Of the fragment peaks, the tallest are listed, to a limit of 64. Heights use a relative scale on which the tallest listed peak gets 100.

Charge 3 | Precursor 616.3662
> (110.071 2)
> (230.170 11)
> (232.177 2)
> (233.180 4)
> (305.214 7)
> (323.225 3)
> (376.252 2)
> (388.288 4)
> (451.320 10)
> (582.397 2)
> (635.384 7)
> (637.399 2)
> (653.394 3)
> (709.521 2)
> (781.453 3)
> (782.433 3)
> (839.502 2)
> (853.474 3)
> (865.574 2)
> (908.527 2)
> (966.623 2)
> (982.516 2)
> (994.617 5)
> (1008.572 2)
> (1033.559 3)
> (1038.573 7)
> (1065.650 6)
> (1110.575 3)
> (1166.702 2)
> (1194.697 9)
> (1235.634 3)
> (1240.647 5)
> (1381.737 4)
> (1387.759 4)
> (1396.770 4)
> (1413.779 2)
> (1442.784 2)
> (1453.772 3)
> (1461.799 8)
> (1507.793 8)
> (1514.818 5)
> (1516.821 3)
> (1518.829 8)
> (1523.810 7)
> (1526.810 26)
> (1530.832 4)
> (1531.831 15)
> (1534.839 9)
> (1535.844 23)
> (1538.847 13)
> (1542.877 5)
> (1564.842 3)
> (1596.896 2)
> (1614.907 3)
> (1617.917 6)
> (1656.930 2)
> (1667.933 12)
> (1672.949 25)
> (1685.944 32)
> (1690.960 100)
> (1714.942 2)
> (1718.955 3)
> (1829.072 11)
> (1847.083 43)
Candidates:
#1 [TMTpro]-K[TMTpro]QEAEW[Oxidation]K[TMTpro] - possible
Neutral mass: 1846.077 Da
Ions assigned: intact tag = 305.214, y1 = 451.320, y2-H2O = 635.384, y2 = 653.394, a1 = 709.521, y3 = 782.433, y4 = 853.474, b2 = 865.574, a3 = 966.623, y5 = 982.516, b3 = 994.617, b4 = 1065.650, y6 = 1110.575, a5 = 1166.702, b5 = 1194.697, b6 = 1396.770, precursor = 1847.083

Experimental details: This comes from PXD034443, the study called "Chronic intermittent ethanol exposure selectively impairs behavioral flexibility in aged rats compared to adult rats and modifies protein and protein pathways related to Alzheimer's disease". Taxon: Rattus norvegicus. Sample details: material: hippocampus; time: young adult (8 weeks old at start); tmt mix: ethanol gavage and water gavage rats; fraction: 7. The proteins had been digested by trypsin. Acquisition was done on Q Exactive HF.